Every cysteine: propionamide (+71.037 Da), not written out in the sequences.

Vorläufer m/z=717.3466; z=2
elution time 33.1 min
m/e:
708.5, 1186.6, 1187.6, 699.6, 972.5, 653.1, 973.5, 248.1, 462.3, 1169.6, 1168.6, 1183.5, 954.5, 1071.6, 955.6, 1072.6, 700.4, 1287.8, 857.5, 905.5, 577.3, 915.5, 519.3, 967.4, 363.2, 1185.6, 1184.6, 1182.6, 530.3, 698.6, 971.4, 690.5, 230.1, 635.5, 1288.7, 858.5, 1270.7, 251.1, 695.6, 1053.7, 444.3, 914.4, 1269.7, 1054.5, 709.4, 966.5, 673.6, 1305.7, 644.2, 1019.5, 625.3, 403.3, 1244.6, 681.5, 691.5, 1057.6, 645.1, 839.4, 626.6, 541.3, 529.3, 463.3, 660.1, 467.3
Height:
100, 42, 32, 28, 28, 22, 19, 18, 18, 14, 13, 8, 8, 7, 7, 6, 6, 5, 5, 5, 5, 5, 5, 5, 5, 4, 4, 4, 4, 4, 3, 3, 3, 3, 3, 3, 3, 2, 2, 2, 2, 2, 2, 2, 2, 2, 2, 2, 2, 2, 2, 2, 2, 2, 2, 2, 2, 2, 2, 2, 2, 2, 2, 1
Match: ERENGGTLDVDTK - 99%
Modified residues: none; Formula: C57H96N18O25; Mass error: -0.5 ppm; Cleavages seen: 7 of 12; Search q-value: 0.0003; Protein's organism: Clostridioides difficile; Stretches of unproven order: R2-N4, G5-T7, T12-K13
Ions assigned:
248.1: y2
363.2: y3
462.3: y4
577.3: y5
690.5: y6
905.5: y9
653.1: y12++
529.3: b4
857.5: b8
972.5: b9
1071.6: b10
1186.6: b11
230.1: y2-H2O
625.3: b6-H2O
954.5: b9-H2O
1053.7: b10-H2O
1168.6: b11-H2O
1169.6: b11-NH3
1269.7: b12-H2O
1270.7: b12-NH3
708.5: precursor-H2O++
463.3: y4 M+1
691.5: y6 M+1
858.5: b8 M+1
973.5: b9 M+1
1187.6: b11 M+1

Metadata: The sample was obtained from Clostridioides difficile 630. Experimental condition: strain: 630Δerm; material: cells; extract: cytosolic protein fraction; medium: brain heart infusion (BHI) complex medium; time: late exponential phase; internal standard: 15N-labelled cells grown on 15N-CDCM. The digesting enzyme was trypsin. Note that the data were acquired on LTQ Orbitrap Velos with CID fragmentation. The fragment scans are low resolution (about ±0.5 m/z).